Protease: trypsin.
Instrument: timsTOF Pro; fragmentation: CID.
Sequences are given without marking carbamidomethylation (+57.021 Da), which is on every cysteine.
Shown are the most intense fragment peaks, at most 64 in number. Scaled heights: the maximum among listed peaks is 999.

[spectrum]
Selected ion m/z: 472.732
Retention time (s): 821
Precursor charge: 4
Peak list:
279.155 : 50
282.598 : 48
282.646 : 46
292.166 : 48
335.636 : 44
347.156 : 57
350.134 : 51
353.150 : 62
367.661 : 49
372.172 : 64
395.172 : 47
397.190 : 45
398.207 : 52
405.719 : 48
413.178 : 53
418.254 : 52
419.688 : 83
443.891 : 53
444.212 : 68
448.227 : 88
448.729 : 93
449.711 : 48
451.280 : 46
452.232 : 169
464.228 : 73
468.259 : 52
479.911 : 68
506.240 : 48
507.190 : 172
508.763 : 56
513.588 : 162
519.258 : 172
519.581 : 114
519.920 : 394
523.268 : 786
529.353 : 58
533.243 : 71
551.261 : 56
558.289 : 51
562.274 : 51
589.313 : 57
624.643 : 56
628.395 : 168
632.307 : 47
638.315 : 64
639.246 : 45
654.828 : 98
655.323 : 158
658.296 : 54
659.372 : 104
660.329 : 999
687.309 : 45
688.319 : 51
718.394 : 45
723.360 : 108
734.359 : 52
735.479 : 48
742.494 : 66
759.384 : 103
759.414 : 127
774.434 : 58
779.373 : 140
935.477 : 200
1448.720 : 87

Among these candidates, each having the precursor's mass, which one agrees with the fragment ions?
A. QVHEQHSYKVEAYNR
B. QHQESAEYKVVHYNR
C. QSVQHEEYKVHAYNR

Candidate C. In terms of matched b and y ions, the counts are 2 for A, 2 for B and 6 for C.

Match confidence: very high, 99%
Fragment ions: int. HAY at 372.17; int. QHE at 395.17; b7^2 at 419.69; y3 at 452.23; y4-NH3 at 506.24; y4 at 523.27; y13^3 at 558.29; b5-H2O at 562.27; y10^2 at 654.83; y5 at 660.33; y11^2 at 723.36